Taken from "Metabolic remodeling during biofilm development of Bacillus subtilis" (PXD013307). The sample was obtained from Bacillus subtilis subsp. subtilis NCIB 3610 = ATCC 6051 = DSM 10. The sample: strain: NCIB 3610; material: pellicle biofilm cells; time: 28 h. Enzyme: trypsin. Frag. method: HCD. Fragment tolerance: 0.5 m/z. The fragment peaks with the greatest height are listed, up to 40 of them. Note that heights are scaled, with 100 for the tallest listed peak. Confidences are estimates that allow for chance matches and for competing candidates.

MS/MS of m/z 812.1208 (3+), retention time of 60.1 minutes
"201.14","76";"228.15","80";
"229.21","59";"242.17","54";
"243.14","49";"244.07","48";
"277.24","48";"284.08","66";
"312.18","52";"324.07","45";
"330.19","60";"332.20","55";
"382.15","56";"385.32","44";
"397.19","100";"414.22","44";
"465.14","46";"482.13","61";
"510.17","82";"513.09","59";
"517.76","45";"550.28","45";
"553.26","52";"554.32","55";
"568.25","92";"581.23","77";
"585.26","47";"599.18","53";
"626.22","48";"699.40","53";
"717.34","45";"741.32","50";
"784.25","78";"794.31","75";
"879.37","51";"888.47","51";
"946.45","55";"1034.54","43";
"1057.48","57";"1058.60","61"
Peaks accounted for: y9 1057.48; b4^2 228.15; b5 +V 554.32; b6 +Y 717.34; b9 +LGM(ox) 1034.54; b9^2 517.76
Rank 1: RQAVVYLGM(ox)IETPDVLPLLYK
Chance of being right: 90%
PTMs: oxidation on M9
Formula: C113H184N26O31S
Theoretical neutral mass: 2433.3342 Da
Precursor error: +2.6 ppm
Intensity explained: 14%
Cleavages seen: 5 of 20
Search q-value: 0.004
From protein: Uncharacterized protein YpgR (ypgR, P54169)
Organism: Bacillus subtilis
Precursor neutral mass: 2433.341 Da
Order not fixed by the main ion series: R1-V4, L7-M9, I10-T12, P13-K21